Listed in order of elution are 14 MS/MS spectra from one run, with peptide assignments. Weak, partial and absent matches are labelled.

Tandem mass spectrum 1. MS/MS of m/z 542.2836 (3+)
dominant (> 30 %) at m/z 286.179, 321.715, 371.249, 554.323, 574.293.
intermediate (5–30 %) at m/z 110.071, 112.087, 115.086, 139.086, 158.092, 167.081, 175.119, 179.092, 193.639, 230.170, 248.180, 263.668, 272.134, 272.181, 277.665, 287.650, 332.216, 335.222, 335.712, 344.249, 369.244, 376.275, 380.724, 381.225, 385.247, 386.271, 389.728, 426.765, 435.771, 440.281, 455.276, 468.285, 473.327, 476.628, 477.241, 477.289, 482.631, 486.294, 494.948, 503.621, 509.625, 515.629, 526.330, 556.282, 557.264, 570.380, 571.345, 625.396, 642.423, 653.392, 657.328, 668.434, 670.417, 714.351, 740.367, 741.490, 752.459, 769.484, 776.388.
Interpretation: (tmt)-RANVVTT(ph)PSTNR
How sure: fairly high, 95%
Next best: (tmt)-RANVVT(ph)TPSTNR - very low, 5%
The peaks do not settle the modification site.
Assignments under the best match: 112.087 immonium R-NH3; 158.092 y1-NH3; 175.119 y1; 193.639 b1²⁺; 230.170 cleaved tag; 272.134 y2-NH3; 277.665 b3-NH3²⁺; 286.179 b3²⁺; 287.650 y5²⁺; 335.712 b4²⁺; 385.247 b5²⁺; 386.271 b1; 426.765 b6-H2O²⁺; 435.771 b6²⁺; 440.281 b2-NH3; 477.241 y4; 477.289 b7-H3PO4²⁺; 509.625 p-H3PO4³⁺; 554.323 b3-NH3; 556.282 y5-H2O; 557.264 y5-NH3; 571.345 b3; 574.293 y5; 642.423 a4; 653.392 b4-NH3; 657.328 y6-H3PO4; 670.417 b4; 741.490 a5; 752.459 b5-NH3; 769.484 b5

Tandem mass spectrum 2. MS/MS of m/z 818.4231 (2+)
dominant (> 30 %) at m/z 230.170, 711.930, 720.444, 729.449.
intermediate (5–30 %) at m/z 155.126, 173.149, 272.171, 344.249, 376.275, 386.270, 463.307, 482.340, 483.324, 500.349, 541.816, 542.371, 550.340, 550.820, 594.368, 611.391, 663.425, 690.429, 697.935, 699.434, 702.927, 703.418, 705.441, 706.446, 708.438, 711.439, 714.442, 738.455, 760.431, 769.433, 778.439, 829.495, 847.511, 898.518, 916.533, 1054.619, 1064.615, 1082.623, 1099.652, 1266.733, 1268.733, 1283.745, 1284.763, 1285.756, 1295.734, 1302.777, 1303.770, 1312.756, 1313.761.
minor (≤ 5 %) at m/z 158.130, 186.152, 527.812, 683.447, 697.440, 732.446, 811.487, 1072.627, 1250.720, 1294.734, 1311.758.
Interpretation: (tmt)-RRS(ph)PS(ph)LSSK(tmt)
How sure: high, 98%
Assignments: 230.170 cleaved tag; 376.275 y1; 386.270 b1; 463.307 y2; 542.371 b2; 550.340 y3; 611.391 b3-H3PO4; 663.425 y4; 732.446 y5-H3PO4; 769.433 p-H3PO4²⁺; 829.495 y6-H3PO4

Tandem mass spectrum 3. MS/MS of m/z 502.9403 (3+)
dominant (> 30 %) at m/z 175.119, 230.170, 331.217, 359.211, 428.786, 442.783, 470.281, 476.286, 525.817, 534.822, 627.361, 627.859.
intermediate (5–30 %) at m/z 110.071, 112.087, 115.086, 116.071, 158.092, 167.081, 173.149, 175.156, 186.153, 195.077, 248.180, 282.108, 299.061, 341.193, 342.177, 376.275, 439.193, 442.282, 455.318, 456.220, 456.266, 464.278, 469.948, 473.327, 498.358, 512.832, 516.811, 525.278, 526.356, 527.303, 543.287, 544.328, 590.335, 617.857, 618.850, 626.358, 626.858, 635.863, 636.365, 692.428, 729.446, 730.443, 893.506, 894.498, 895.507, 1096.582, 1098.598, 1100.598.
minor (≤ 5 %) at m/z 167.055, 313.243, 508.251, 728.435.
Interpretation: (tmt)-EPAK(tmt)PSPS(ph)R
How sure: medium, 70%
Next best: (tmt)-EPAK(tmt)PS(ph)PSR - very low, 25%
The peaks do not settle the modification site.
Assignments under the best match: 112.087 immonium R-NH3; 158.092 y1-NH3; 175.119 y1; 230.170 cleaved tag; 331.217 a1; 341.193 y3-H3PO4; 359.211 b1; 442.783 b4²⁺; 455.318 int. K(tmt)P; 456.266 b2; 470.281 p-H3PO4³⁺; 525.278 y5-H3PO4; 525.817 b6-H2O²⁺; 526.356 int. PAK(tmt); 527.303 b3; 534.822 b6²⁺; 617.857 b8-H3PO4²⁺

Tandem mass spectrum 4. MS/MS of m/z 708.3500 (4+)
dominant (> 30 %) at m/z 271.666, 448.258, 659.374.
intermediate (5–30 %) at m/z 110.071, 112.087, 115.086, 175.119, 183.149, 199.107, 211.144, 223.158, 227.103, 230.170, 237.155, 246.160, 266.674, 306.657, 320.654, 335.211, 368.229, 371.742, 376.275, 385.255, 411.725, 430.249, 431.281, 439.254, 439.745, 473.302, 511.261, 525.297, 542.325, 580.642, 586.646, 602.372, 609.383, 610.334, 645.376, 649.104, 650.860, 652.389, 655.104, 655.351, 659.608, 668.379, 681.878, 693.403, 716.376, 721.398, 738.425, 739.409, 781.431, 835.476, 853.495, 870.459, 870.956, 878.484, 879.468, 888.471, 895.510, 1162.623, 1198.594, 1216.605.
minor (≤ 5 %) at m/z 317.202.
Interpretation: (tmt)-SRS(ph)PITTNHRPS(ph)PDPEQRPLR
How sure: medium, 70%
Next best: (tmt)-SRS(ph)PITT(ph)NHRPSPDPEQRPLR - very low, 15%; (tmt)-SRS(ph)PIT(ph)TNHRPSPDPEQRPLR - very low, 5%
The peaks do not settle the modification site.
Assignments under the best match: 110.071 immonium H; 112.087 immonium R-NH3; 175.119 y1; 183.149 int. PI-CO; 199.107 int. PE-CO; 211.144 int. PI; 227.103 int. PE; 230.170 cleaved tag; 237.155 b2²⁺; 271.666 b3-H3PO4²⁺; 317.202 b1; 320.654 b3²⁺; 335.211 y5²⁺; 368.229 y3-NH3; 385.255 y3; 439.254 y7-H2O²⁺; 439.745 y7-NH3²⁺; 448.258 y7²⁺; 473.302 b2; 511.261 int. PEQR; 542.325 b3-H3PO4; 652.389 y5-NH3; 721.398 int. PEQRPL; 781.431 y6-NH3; 878.484 y7-NH3; 895.510 y7

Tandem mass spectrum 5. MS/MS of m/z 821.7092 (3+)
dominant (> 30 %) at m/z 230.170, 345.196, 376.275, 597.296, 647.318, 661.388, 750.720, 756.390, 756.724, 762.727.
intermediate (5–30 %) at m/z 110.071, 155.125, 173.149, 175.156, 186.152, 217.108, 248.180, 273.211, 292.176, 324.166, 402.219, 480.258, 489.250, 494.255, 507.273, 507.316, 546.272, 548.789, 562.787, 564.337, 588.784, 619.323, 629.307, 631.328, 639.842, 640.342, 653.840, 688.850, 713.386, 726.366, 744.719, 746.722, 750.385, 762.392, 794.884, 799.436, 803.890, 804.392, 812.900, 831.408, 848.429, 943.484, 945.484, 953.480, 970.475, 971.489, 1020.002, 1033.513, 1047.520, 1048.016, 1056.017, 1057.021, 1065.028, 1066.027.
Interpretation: (tmt)-DGSGTPSRHS(ph)LSGSS(ph)PGMK(tmt)
How sure: medium, 65%
Next best: (tmt)-DGSGTPSRHS(ph)LS(ph)GSSPGMK(tmt) - very low, 15%; (tmt)-DGSGTPSRHS(ph)LSGS(ph)SPGMK(tmt) - very low, 15%
The peaks do not settle the modification site.
Assignments under the best match: 110.071 immonium H; 230.170 cleaved tag; 345.196 b1; 376.275 y1; 402.219 b2; 489.250 b3; 494.255 b8²⁺; 507.316 y2; 546.272 b4; 562.787 b9²⁺; 564.337 y3; 597.296 b10-H3PO4²⁺; 619.323 a5; 629.307 b5-H2O; 647.318 b5; 653.840 b11-H3PO4²⁺; 661.388 y4; 726.366 b6-H2O; 831.408 b7; 970.475 b8-NH3

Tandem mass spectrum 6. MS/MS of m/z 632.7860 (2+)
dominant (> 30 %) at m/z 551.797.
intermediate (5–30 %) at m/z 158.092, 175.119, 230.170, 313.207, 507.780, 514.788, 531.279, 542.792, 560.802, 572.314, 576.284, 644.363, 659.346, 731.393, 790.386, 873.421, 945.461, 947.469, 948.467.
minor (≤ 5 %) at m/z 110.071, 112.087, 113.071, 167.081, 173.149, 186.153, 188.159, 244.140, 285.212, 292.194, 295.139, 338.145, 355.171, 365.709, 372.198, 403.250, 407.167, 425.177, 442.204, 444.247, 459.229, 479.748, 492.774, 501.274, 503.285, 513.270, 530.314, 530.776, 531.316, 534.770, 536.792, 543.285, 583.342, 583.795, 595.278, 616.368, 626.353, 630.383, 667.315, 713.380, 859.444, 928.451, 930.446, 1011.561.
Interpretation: (tmt)-M(ox)MSLSQS(ph)R
How sure: fairly high, 85%
Assignments: 112.087 immonium R-NH3; 158.092 y1-NH3; 175.119 y1; 230.170 cleaved tag; 244.140 y2-H3PO4; 372.198 y3-H3PO4; 444.247 b2-CH4SO; 459.229 y4-H3PO4; 531.279 b3-CH4SO; 572.314 y5-H3PO4; 583.795 p-H3PO4²⁺; 595.278 b3; 644.363 b4-CH4SO; 659.346 y6-H3PO4; 731.393 b5-CH4SO; 790.386 y7-H3PO4

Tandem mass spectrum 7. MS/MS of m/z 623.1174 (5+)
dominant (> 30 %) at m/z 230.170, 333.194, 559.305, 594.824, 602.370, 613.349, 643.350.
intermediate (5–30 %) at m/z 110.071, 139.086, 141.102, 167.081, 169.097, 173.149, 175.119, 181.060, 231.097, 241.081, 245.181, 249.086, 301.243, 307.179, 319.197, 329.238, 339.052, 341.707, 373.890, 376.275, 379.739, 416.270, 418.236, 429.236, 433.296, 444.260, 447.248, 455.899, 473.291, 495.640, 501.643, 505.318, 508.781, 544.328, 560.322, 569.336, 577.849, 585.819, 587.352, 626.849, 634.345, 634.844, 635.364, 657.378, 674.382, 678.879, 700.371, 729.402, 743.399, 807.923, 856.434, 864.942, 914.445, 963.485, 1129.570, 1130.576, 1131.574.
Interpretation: (tmt)-VSQS(ph)PSK(tmt)DSEENPATEERPEK(tmt)
How sure: high, 98%
Assignments: 141.102 int. PA-CO; 169.097 int. PA; 230.170 cleaved tag; 231.097 int. TE; 301.243 a1; 329.238 b1; 376.275 y1; 379.739 y4²⁺; 416.270 b2; 429.236 y9³⁺; 444.260 y5²⁺; 473.291 int. K(tmt)D; 505.318 y2; 508.781 y6²⁺; 544.328 b3; 559.305 y7²⁺; 560.322 int. SK(tmt)D; 577.849 b7-H3PO4²⁺; 585.819 y8-H2O²⁺; 594.824 y8²⁺; 602.370 y3; 613.349 b4-H3PO4; 634.345 y9-H2O²⁺; 634.844 y9-H2O²⁺ M+1; 635.364 b8-H3PO4²⁺; 643.350 y9²⁺; 657.378 int. PSK(tmt)D; 678.879 b9-H3PO4²⁺; 700.371 y10²⁺; 743.399 b10-H3PO4²⁺; 807.923 b11-H3PO4²⁺; 864.942 b12-H3PO4²⁺

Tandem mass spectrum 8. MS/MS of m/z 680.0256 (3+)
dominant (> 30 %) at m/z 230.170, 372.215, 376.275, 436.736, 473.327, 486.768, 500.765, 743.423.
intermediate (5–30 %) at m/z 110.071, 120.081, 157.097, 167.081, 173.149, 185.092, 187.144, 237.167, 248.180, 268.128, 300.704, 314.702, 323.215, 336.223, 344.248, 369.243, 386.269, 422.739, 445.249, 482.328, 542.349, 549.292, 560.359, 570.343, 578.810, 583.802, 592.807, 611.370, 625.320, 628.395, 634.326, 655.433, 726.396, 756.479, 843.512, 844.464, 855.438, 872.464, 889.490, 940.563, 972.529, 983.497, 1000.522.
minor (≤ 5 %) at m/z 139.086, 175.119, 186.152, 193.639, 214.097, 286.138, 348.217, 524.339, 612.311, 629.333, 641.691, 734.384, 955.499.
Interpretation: (tmt)-RLEDEQPSTLS(ph)PK(tmt)
How sure: medium, 65%
Next best: (tmt)-RLEDEQPST(ph)LSPK(tmt) - very low, 30%
The peaks do not settle the modification site.
Assignments under the best match: 157.097 int. PS-CO; 167.081 int. PS-H2O; 185.092 int. PS; 193.639 b1²⁺; 230.170 cleaved tag; 237.167 y2²⁺; 268.128 int. PST-H2O; 286.138 int. PST; 314.702 b3²⁺; 372.215 b4²⁺; 376.275 y1; 386.269 b1; 436.736 b5²⁺; 473.327 y2; 482.328 b2-NH3; 500.765 b6²⁺; 542.349 y3-H3PO4; 549.292 b7²⁺; 583.802 y8²⁺; 592.807 b8²⁺; 611.370 b3-NH3; 628.395 b3; 634.326 b9-H2O²⁺; 655.433 y4-H3PO4; 726.396 b4-NH3; 734.384 b11-H3PO4²⁺; 743.423 b4; 756.479 y5-H3PO4; 843.512 y6-H3PO4; 855.438 b5-NH3; 872.464 b5; 940.563 y7-H3PO4; 972.529 a6; 983.497 b6-NH3; 1000.522 b6

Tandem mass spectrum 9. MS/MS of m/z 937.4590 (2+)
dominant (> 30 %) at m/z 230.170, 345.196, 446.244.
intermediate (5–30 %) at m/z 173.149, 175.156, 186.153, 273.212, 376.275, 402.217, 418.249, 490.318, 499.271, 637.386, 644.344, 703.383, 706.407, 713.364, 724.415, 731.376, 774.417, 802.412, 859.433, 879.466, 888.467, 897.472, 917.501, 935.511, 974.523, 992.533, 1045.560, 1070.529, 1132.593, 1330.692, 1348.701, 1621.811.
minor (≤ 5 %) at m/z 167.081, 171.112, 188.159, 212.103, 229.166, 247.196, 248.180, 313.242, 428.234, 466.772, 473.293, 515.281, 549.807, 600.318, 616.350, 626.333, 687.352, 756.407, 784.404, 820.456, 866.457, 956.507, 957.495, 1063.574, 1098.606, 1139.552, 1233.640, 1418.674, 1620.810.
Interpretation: (tmt)-DTPTSAGPNS(ph)FNK(tmt)
How sure: high, 99%
Assignments: 212.103 int. PN; 230.170 cleaved tag; 345.196 b1; 376.275 y1; 418.249 a2; 428.234 b2-H2O; 446.244 b2; 473.293 y2-NH3; 490.318 y2; 616.350 a4; 626.333 b4-H2O; 637.386 y3; 644.344 b4; 703.383 a5; 706.407 y4-H3PO4; 713.364 b5-H2O; 731.376 b5; 774.417 a6; 784.404 b6-H2O; 802.412 b6; 820.456 y5-H3PO4; 859.433 b7; 888.467 p-H3PO4²⁺; 917.501 y6-H3PO4; 974.523 y7-H3PO4; 1045.560 y8-H3PO4; 1070.529 b9; 1132.593 y9-H3PO4; 1139.552 b10-H3PO4; 1233.640 y10-H3PO4; 1330.692 y11-H3PO4

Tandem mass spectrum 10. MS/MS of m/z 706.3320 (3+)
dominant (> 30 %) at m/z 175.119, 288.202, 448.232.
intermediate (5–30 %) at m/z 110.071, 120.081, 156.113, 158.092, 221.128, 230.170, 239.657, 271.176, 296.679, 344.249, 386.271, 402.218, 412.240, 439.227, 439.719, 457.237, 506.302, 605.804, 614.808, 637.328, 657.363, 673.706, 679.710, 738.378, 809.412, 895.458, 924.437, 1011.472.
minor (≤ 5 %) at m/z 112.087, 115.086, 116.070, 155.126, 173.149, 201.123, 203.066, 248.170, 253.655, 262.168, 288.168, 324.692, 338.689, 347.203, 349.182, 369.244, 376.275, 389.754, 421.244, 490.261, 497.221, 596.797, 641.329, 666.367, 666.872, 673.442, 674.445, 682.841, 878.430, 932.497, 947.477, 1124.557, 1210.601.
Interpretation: (tmt)-RHS(ph)TSDLSDATFSDIR
How sure: fairly high, 90%
Next best: (tmt)-RHST(ph)SDLSDATFSDIR - very low, 5%
The peaks do not settle the modification site.
Assignments under the best match: 110.071 immonium H; 112.087 immonium R-NH3; 120.081 immonium F; 158.092 y1-NH3; 175.119 y1; 201.123 int. LS; 203.066 int. SD; 230.170 cleaved tag; 253.655 b2-NH3²⁺; 262.168 b2²⁺; 271.176 y2-NH3; 288.202 y2; 296.679 b3-H3PO4²⁺; 347.203 b4-H3PO4²⁺; 386.271 b1; 448.232 b6-H3PO4²⁺; 490.261 y4; 497.221 b6²⁺; 506.302 b2-NH3; 605.804 b9-H3PO4²⁺; 637.328 y5; 738.378 y6; 809.412 y7; 895.458 b6-H3PO4; 924.437 y8; 1011.472 y9; 1124.557 y10; 1210.601 b9-H3PO4

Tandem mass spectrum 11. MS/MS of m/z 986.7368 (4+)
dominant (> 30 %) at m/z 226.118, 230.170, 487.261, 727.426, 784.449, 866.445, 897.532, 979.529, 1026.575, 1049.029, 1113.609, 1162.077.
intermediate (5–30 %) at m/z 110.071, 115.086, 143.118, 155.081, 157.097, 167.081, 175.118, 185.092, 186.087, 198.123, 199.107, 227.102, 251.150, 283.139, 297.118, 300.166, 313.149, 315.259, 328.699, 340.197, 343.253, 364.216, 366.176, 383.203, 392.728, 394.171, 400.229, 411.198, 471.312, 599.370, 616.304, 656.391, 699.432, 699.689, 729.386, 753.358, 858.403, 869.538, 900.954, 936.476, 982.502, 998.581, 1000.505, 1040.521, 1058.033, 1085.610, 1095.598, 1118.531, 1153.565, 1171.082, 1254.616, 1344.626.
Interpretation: (tmt)-LQQGAGLESPQGQPEPGAAS(ph)PQRQQDLHLESPQR
How sure: high, 99%
Assignments: 110.071 immonium H; 155.081 int. PG; 157.097 int. SP-CO; 167.081 int. SP-H2O; 175.118 y1; 185.092 int. SP; 186.087 int. QG; 198.123 int. PQ-CO; 199.107 int. PE-CO; 226.118 int. PQ; 227.102 int. PE; 230.170 cleaved tag; 251.150 int. LH; 283.139 int. PQG; 313.149 int. SPQ; 315.259 a1; 343.253 b1; 366.176 int. DLH; 383.203 y3-NH3; 400.229 y3; 411.198 int. PQGQ; 471.312 b2; 487.261 y4; 599.370 b3; 616.304 y5; 656.391 b4; 699.432 a5; 727.426 b5; 729.386 y6; 753.358 int. PQRQQD; 784.449 b6; 866.445 y7; 869.538 a7; 897.532 b7; 900.954 y15-H3PO4²⁺; 936.476 y16-H3PO4²⁺; 979.529 y8; 998.581 a8; 1000.505 y18-H3PO4²⁺; 1026.575 b8; 1049.029 y19-H3PO4²⁺; 1085.610 a9; 1095.598 b9-H2O; 1113.609 b9; 1162.077 y21-H3PO4²⁺; 1254.616 y23-H3PO4²⁺

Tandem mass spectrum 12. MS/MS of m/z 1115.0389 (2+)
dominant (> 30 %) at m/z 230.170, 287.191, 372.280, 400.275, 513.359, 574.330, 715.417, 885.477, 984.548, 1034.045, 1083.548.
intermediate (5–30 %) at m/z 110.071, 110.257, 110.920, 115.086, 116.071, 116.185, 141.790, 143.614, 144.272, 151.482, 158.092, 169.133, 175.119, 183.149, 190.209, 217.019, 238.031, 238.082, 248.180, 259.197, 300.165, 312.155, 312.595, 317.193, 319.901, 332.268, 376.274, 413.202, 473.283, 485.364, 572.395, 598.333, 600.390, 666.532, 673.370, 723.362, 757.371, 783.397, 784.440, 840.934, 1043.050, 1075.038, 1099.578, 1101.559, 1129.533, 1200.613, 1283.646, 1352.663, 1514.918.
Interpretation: (tmt)-GLLSDS(ph)M(ox)TDVPVDTGVAAR
How sure: fairly high, 95%
Assignments: 158.092 y1-NH3; 175.119 y1; 230.170 cleaved tag; 259.197 a1; 287.191 b1; 300.165 y3-NH3; 312.155 int. DVP; 317.193 y3; 372.280 a2; 400.275 b2; 413.202 int. TDVP; 473.283 y5; 485.364 a3; 513.359 b3; 572.395 a4; 574.330 y6; 600.390 b4; 715.417 b5; 784.440 b6-H3PO4; 885.477 y9; 984.548 y10; 1099.578 y11; 1200.613 y12

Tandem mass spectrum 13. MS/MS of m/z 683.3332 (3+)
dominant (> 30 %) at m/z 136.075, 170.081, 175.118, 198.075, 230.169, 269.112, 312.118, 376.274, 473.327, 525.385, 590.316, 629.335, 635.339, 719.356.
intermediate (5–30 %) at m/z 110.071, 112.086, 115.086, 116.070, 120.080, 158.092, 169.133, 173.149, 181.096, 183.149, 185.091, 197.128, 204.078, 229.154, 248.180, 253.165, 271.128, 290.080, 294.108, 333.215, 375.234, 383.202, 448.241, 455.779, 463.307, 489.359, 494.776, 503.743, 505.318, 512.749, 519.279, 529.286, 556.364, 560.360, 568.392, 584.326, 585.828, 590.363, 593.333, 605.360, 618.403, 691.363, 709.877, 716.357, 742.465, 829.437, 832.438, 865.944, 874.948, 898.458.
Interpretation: (tmt)-MSAAELRS(ph)LEEM(ox)SLR
How sure: high, 99%
Assignments: 112.086 immonium R-NH3; 158.092 y1-NH3; 175.118 y1; 230.169 cleaved tag; 333.215 a1; 375.234 y3; 448.241 b2; 494.776 b7²⁺; 519.279 b3; 529.286 b8-H3PO4²⁺; 585.828 b9-H3PO4²⁺; 590.316 b4; 691.363 a5; 716.357 y6-CH4SO; 719.356 b5; 829.437 y7-CH4SO; 832.438 b6

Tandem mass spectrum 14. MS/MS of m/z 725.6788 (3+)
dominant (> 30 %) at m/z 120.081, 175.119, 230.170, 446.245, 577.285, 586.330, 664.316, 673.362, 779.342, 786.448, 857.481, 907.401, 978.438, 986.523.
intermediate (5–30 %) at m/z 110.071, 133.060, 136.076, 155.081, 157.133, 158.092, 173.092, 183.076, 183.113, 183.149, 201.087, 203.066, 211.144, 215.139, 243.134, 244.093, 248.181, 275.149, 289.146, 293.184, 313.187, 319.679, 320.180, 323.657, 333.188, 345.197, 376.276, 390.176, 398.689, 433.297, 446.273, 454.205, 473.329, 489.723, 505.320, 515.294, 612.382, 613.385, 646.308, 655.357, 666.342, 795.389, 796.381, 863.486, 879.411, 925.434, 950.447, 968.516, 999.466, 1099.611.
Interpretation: (tmt)-DTMSDQALEALSAS(ph)LGTR
How sure: high, 99%
Assignments: 158.092 y1-NH3; 173.092 int. EA-CO; 175.119 y1; 183.076 int. EA-H2O; 201.087 int. EA; 203.066 int. SD; 215.139 int. LE-CO; 230.170 cleaved tag; 243.134 int. LE; 244.093 int. DQ; 313.187 int. QAL; 333.188 y3; 345.197 b1; 446.245 b2; 446.273 y4; 515.294 y5-H3PO4; 577.285 b3; 586.330 y6-H3PO4; 646.308 b4-H2O; 664.316 b4; 673.362 y7-H3PO4; 779.342 b5; 786.448 y8-H3PO4; 857.481 y9-H3PO4; 879.411 a6; 907.401 b6; 950.447 a7; 978.438 b7; 986.523 y10-H3PO4; 1099.611 y11-H3PO4

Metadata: Species: Homo sapiens. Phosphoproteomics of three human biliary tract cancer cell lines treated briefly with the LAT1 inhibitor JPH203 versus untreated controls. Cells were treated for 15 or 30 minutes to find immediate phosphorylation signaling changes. Conditions of this sample: material: biliary tract cancer cells; strain: KKU-100; time: 15 min; extract: Fe(III)-IMAC phosphopeptide enrichment. Protein cleavage by trypsin. Which instrument? Q Exactive.